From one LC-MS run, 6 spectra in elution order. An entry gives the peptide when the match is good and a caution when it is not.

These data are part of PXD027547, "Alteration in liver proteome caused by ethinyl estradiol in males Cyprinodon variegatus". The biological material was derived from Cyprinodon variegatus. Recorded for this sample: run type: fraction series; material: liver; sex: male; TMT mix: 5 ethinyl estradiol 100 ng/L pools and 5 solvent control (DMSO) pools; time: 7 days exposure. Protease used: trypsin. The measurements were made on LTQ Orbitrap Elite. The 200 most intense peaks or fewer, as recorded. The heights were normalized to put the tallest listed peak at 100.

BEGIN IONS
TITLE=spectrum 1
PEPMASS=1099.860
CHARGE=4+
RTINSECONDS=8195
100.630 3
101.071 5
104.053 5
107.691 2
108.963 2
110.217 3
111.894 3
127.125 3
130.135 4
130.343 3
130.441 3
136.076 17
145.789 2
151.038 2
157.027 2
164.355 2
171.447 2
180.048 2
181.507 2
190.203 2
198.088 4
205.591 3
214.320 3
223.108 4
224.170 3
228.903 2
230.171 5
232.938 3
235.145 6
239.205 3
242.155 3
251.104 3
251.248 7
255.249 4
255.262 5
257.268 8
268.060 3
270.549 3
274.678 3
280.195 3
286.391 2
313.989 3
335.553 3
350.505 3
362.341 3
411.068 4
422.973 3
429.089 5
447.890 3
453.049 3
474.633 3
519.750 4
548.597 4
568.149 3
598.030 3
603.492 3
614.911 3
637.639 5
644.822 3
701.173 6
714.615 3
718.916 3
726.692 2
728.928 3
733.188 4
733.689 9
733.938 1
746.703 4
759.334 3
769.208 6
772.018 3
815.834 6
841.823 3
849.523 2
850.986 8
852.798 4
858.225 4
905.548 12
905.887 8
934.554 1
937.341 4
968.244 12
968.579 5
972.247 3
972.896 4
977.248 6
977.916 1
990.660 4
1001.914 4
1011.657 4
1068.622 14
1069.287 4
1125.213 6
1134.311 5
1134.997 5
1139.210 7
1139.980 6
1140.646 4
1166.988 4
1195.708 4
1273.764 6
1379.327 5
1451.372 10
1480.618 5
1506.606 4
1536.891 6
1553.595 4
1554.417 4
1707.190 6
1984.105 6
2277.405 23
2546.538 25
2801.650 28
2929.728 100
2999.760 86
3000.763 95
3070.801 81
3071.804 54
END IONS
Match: not identified
Precursor neutral mass: 4395.411 Da

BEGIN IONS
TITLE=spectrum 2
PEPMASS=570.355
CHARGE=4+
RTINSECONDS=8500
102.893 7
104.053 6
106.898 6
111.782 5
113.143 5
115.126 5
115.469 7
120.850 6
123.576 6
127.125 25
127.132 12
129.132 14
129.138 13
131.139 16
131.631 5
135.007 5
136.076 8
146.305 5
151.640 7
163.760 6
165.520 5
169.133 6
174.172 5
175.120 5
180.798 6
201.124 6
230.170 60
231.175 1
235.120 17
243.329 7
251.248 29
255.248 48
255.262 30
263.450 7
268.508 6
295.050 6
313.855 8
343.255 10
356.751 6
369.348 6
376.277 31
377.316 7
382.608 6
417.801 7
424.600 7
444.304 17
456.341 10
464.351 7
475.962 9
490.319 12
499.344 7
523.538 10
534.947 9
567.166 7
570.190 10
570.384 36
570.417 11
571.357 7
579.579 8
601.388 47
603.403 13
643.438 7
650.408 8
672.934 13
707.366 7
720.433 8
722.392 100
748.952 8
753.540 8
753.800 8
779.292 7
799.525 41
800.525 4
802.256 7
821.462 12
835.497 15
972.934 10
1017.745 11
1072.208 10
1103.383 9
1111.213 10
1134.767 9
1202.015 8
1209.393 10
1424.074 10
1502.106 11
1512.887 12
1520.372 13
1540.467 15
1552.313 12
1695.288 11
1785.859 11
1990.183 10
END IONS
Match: [+229.1629]-TLYDVLSTK[+229.1629]PVLNK[+229.1629] [confident, 98%]
Intensity explained: 34%
Backbone bonds with an ion: 8 of 13
Precursor neutral mass: 2277.391 Da
Peak identities: 127.125 -> tag reporter; 127.132 -> tag reporter; 129.132 -> tag reporter; 129.138 -> tag reporter; 131.139 -> tag reporter; 136.076 -> immonium Y; 230.170 -> whole tag; 231.175 -> whole tag iso1; 376.277 -> y1; 444.304 -> b2; 490.319 -> y2; 603.403 -> y3; 672.934 -> y8(2+); 722.392 -> b4; 799.525 -> y5; 800.525 -> y5 iso1; 821.462 -> b5

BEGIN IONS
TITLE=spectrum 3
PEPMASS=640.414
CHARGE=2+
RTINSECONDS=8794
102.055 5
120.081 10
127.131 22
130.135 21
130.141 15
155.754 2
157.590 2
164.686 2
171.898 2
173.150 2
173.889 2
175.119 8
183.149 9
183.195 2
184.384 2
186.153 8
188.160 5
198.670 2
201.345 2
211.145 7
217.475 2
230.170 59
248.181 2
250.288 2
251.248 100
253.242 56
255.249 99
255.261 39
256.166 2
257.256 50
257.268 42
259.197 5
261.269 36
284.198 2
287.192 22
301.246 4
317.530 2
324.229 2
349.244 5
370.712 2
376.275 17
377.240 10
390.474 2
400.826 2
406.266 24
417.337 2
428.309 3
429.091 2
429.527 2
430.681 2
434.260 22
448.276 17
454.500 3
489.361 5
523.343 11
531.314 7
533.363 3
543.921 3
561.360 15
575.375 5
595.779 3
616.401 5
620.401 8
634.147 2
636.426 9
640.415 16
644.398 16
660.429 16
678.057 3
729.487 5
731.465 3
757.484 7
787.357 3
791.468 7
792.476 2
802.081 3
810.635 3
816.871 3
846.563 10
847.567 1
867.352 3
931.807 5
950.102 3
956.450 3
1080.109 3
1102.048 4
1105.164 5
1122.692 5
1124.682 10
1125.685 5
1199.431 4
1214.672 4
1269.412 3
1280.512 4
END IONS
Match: [+229.1629]-FALVMIK[+229.1629] [likely, 80%]; else anything else [unlikely, 20%]
Precursor neutral mass: 1278.813 Da
Peak identities: 120.081 -> immonium F; 127.131 -> tag reporter; 130.135 -> tag reporter; 130.141 -> tag reporter; 230.170 -> whole tag; 349.244 -> a1; 376.275 -> y1; 377.240 -> b1; 448.276 -> b2; 489.361 -> y2; 533.363 -> a3; 561.360 -> b3; 620.401 -> y3; 640.415 -> prec(2+); 660.429 -> b4; 791.468 -> b5; 792.476 -> b5 iso1

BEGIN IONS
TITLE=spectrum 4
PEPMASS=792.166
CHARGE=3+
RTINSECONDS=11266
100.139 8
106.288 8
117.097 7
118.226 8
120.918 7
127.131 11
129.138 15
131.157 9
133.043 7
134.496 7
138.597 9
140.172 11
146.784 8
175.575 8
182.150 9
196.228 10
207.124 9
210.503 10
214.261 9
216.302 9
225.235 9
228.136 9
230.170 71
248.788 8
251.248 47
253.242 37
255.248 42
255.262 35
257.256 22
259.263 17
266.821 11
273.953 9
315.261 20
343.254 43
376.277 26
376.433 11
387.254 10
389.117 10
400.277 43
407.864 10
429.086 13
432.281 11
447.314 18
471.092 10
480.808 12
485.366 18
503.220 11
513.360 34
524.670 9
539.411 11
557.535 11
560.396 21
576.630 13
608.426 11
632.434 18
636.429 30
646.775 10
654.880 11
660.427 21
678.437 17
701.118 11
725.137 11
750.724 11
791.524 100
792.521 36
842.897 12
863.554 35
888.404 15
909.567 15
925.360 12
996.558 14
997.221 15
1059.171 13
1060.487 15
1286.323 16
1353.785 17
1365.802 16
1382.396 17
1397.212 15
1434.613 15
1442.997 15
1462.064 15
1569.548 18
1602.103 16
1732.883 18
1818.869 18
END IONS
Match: [+229.1629]-LPPVINPLLLQSATQLAK[+229.1629] [probable, 90%]
Intensity explained: 19%
Backbone bonds with an ion: 6 of 17
Precursor neutral mass: 2373.476 Da
Peak identities: 127.131 -> tag reporter; 129.138 -> tag reporter; 230.170 -> whole tag; 315.261 -> a1; 343.254 -> b1; 376.277 -> y1; 447.314 -> y2; 560.396 -> y3; 636.429 -> b4; 863.554 -> b6

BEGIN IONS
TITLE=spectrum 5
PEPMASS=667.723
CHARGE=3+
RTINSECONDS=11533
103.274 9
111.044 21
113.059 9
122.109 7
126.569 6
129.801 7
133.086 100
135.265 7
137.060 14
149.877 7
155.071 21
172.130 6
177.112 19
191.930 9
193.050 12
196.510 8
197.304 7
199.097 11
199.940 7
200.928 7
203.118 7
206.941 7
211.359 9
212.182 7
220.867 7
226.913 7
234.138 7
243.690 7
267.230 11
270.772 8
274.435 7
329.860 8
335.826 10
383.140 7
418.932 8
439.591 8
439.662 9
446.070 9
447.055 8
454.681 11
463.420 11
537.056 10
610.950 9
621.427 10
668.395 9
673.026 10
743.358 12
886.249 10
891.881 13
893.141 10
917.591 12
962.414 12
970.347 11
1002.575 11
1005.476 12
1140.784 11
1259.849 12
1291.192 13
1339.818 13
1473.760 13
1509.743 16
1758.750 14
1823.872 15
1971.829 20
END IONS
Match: no peptide assigned
Precursor neutral mass: 2000.147 Da

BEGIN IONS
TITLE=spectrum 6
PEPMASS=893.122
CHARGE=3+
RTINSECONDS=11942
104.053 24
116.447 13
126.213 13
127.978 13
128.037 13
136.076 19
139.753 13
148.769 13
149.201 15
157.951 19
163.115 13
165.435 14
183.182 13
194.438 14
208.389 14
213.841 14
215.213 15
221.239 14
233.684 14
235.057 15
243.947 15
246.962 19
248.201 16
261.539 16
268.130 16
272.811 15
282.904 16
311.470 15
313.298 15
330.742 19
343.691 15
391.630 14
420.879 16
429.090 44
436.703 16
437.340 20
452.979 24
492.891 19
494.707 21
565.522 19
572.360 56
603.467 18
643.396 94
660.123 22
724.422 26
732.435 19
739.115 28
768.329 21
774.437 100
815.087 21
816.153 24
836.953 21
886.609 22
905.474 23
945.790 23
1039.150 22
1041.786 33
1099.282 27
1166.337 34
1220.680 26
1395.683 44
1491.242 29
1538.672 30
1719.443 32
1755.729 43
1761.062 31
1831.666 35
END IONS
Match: [+229.1629]-ASLAAMMITYPSTFGVFEENIR [possible, 60%]; else anything else [possible, 40%]
Precursor neutral mass: 2676.344 Da
Peak identities: 104.053 -> immonium M; 136.076 -> immonium Y; 572.360 -> b4; 643.396 -> b5; 774.437 -> b6; 905.474 -> b7; 1395.683 -> y12